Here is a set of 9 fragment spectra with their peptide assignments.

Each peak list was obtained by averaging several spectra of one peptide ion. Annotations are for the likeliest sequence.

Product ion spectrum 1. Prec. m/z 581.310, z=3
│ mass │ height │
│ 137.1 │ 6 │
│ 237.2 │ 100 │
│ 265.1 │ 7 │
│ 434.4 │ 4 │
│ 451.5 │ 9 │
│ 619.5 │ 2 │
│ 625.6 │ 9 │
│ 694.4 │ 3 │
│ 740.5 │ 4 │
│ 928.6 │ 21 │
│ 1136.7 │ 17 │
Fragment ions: 237.2 a2+, 265.1 b2+, 451.5 b8++, 625.6 y11++, 928.6 y8+, 1136.7 y10+
Sequence: TYDLIHASGLFTLYK
Confidence in the match: highly likely, 90%

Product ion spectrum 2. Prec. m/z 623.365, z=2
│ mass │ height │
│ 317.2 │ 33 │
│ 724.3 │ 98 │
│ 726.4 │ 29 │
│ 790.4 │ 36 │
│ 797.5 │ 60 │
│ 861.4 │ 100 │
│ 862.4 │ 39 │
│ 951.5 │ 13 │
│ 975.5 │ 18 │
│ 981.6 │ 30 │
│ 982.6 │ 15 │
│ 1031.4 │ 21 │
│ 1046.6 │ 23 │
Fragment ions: 317.2 y3+, 790.4 y7+, 861.4 y8+, 862.4 y8+ 13C
Sequence: SLAIANM(+15.99)VLGLK
Confidence in the match: highly likely, 90%

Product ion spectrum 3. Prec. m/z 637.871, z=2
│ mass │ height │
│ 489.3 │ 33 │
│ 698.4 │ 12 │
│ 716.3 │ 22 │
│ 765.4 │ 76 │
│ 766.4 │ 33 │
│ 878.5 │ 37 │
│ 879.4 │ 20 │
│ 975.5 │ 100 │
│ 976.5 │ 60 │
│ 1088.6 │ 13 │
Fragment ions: 489.3 y4+, 765.4 y6+, 766.4 y6+ 13C, 878.5 y7+, 879.4 y7+ 13C, 975.5 y8+, 976.5 y8+ 13C, 1088.6 y9+
Sequence: SVLPLFETQIK
Confidence in the match: almost certain, 99%

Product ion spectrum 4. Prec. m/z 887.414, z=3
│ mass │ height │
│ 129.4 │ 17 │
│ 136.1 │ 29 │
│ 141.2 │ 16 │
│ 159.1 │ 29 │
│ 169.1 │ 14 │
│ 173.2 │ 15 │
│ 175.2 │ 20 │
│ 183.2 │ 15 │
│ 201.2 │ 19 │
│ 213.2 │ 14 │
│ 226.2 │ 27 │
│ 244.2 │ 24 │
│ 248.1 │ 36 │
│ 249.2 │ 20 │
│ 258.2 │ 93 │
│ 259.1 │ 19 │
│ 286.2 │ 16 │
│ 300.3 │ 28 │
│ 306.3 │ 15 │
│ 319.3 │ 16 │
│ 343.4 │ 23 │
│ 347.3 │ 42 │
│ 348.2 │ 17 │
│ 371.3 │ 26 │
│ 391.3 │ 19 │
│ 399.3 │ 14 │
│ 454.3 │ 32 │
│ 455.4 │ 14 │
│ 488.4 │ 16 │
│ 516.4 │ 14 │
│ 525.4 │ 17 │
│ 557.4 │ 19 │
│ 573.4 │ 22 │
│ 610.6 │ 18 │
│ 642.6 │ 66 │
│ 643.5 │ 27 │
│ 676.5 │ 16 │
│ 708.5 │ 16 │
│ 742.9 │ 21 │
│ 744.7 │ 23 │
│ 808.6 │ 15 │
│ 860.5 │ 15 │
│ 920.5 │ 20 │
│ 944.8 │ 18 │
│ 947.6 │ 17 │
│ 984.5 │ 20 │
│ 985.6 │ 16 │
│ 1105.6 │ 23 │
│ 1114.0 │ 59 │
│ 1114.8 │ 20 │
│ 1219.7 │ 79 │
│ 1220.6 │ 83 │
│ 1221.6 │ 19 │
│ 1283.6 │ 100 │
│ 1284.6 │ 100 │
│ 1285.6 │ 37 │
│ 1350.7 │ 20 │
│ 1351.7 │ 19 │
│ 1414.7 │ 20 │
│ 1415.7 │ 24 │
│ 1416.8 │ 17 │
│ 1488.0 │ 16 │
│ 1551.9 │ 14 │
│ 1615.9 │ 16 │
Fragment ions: 136.1 imm(Y), 159.1 imm(W), 175.2 y1+, 258.2 b3+, 371.3 b4+, 516.4 y4+, 557.4 b5+, 573.4 y5+, 642.6 y11++, 947.6 b8+, 984.5 y8+, 985.6 y8+ 13C, 1105.6 a10+, 1283.6 y11+, 1284.6 y11+ 13C, 1414.7 y12+
Sequence: SGIIWFDQVSLMPSDTYM(+15.99)GHGFR
Confidence in the match: highly likely, 90%

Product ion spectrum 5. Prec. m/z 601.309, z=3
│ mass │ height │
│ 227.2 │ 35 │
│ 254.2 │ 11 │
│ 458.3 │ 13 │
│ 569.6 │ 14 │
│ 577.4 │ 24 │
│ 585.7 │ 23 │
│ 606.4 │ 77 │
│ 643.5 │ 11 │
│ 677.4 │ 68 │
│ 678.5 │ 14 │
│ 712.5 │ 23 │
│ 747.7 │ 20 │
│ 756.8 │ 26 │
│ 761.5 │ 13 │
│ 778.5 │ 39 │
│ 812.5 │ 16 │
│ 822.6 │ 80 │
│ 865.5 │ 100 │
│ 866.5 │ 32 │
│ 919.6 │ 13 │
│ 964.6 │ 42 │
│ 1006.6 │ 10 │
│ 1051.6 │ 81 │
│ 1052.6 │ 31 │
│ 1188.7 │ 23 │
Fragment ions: 254.2 b3-H2O+, 606.4 y6+, 677.4 y7+, 678.5 y7+ 13C, 761.5 y8-NH3+, 778.5 y8+, 822.6 y17++, 865.5 y9+, 866.5 y9+ 13C, 919.6 b10-H2O+, 964.6 y10+, 1006.6 b11-H2O+, 1051.6 y11+, 1052.6 y11+ 13C, 1188.7 y12+
Sequence: SALAAAEHSVSTAGSAIMK
Confidence in the match: highly likely, 90%

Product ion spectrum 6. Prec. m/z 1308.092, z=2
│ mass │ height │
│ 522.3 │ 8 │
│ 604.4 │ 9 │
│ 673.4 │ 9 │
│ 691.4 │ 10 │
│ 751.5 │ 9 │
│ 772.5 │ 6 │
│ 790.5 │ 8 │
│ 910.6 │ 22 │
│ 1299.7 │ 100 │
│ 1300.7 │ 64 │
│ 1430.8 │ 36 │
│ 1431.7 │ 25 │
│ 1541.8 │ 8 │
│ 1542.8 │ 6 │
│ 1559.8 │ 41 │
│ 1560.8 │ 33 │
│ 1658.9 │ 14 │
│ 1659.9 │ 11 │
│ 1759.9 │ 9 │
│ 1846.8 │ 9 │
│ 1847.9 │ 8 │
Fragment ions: 604.4 b5-H2O+, 751.5 b6-H2O+, 910.6 y8+, 1299.7 y11+, 1300.7 y11+ 13C, 1430.8 y12+, 1431.7 y12+ 13C, 1541.8 y13-H2O+, 1559.8 y13+, 1560.8 y13+ 13C, 1658.9 y14+, 1659.9 y14+ 13C, 1759.9 y15+, 1846.8 y16+, 1847.9 y16+ 13C
Sequence: TFPFEFSTVEMPYESYNGTNVR
Confidence in the match: highly likely, 90%

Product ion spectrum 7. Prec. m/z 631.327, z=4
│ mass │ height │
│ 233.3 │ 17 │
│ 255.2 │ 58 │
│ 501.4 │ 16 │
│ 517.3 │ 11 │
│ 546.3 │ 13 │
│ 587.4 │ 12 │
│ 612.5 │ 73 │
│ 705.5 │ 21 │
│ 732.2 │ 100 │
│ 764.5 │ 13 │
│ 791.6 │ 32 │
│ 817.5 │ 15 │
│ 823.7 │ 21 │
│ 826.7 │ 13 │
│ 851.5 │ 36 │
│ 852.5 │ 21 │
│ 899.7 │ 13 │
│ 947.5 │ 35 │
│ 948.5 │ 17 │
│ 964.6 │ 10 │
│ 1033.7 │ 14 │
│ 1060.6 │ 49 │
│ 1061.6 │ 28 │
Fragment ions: 255.2 y2-NH3+, 517.3 b4+, 587.4 y17+++, 612.5 y6+, 732.2 y14++, 947.5 b8+, 948.5 b8+ 13C, 1060.6 b9+, 1061.6 b9+ 13C
Sequence: SKWDDMLALPPHGSEVFIGGLPR
Confidence in the match: highly likely, 90%

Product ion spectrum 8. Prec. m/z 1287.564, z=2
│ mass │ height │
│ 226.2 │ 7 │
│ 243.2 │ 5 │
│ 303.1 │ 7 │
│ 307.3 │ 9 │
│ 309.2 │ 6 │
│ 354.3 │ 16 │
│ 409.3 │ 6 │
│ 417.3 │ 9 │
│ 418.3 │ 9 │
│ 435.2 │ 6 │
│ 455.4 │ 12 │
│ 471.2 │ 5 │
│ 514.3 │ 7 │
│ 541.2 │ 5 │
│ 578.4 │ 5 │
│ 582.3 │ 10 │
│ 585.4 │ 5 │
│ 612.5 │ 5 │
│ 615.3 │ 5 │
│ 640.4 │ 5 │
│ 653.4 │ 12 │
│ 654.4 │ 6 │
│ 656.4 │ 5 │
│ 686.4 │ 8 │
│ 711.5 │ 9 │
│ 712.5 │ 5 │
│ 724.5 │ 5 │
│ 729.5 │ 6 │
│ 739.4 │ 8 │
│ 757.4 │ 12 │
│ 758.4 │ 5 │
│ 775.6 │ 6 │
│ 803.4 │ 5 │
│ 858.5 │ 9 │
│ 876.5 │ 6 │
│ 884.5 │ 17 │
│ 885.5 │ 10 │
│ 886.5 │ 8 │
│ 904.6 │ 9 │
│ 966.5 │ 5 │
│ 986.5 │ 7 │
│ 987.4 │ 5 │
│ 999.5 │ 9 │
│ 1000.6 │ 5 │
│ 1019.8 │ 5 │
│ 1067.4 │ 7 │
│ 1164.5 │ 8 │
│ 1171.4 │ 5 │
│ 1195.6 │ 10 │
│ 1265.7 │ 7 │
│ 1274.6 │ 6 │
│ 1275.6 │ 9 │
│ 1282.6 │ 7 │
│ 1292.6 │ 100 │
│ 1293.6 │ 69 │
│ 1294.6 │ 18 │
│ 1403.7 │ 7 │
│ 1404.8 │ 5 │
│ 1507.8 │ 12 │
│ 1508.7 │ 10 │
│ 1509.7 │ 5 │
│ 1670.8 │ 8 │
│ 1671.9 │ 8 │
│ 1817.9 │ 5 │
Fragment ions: 307.3 y2+, 309.2 b3-H2O+, 417.3 y3-H2O+, 435.2 y3+, 455.4 b4+, 582.3 y4+, 615.3 b5+, 653.4 y5+, 654.4 y5+ 13C, 686.4 b6+, 724.5 y6+, 729.5 a7+, 739.4 b7-H2O+, 757.4 b7+, 758.4 b7+ 13C, 876.5 a8+, 884.5 y7+, 885.5 y7+ 13C, 904.6 b8+, 999.5 y8+, 1000.6 y8+ 13C, 1067.4 b9+, 1195.6 y10+, 1265.7 b11-NH3+, 1274.6 y11-H2O+, 1275.6 y11-NH3+, 1282.6 b11+, 1292.6 y11+, 1293.6 y11+ 13C, 1403.7 y12-NH3+, 1404.8 y12-NH3+ 13C, 1507.8 y13+, 1508.7 y13+ 13C, 1670.8 y14+, 1671.9 y14+ 13C, 1817.9 y15+
Sequence: TPQQC(+57.02)AAFYSQPPVDC(+57.02)AAFQC(+57.02)K
Confidence in the match: almost certain, 99%

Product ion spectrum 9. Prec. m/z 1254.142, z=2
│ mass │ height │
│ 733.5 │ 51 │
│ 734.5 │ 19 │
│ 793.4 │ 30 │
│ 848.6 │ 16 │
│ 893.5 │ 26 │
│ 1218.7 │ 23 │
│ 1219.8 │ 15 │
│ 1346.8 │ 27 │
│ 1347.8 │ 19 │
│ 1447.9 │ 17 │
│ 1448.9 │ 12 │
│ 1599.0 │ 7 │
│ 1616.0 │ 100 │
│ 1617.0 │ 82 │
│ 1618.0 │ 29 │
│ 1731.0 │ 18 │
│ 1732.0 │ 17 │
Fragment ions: 733.5 y7+, 734.5 y7+ 13C, 848.6 y8+, 1218.7 y12+, 1219.8 y12+ 13C, 1346.8 y14+, 1347.8 y14+ 13C, 1447.9 y15+, 1448.9 y15+ 13C, 1599.0 y17-NH3+, 1616.0 y17+, 1617.0 y17+ 13C, 1731.0 y18+, 1732.0 y18+ 13C
Sequence: VPAGSFAFDPATGAGTVIDSGTVITR
Confidence in the match: highly likely, 90%

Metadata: The sample was sourced from Zea mays. Fragmentation used: HCD. Fragment masses are of low resolution, good to about 0.5 m/z.